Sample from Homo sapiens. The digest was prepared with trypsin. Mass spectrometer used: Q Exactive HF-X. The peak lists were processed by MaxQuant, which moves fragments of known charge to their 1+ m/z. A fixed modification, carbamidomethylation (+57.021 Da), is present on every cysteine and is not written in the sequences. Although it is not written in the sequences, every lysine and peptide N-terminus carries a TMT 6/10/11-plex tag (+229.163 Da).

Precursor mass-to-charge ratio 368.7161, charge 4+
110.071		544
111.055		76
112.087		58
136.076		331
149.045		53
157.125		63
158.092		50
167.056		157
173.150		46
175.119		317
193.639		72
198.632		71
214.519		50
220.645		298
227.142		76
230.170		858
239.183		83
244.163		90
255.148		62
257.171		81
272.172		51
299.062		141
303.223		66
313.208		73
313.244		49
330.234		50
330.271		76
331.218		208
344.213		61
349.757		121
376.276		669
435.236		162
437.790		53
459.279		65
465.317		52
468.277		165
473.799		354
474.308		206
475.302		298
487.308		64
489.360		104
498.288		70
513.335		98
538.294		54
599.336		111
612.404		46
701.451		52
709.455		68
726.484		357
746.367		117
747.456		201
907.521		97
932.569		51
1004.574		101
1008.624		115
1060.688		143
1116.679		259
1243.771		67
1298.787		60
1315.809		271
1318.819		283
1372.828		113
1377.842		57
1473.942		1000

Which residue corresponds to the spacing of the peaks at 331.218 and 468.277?
The spacing comes out at 137.059. That corresponds to histidine (H), residue mass 137.059.

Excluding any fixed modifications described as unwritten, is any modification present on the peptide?
Negative.

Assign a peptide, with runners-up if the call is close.
THPKDYPR 98%

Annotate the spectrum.
immonium H at 110.071, immonium R-NH3 at 112.087, immonium Y at 136.076, y1-NH3 at 158.092, y1 at 175.119, whole tag at 230.170, y2-NH3 at 255.148, y2 at 272.172, a1 at 303.223, b1 at 331.218, y3 at 435.236, b2 at 468.277, y5 at 907.521, y6 at 1004.574

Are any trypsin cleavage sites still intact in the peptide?
1, on the C-terminal side of K4.

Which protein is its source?
Spondin-1 (SPON1, Q9HCB6), residues 219 to 226.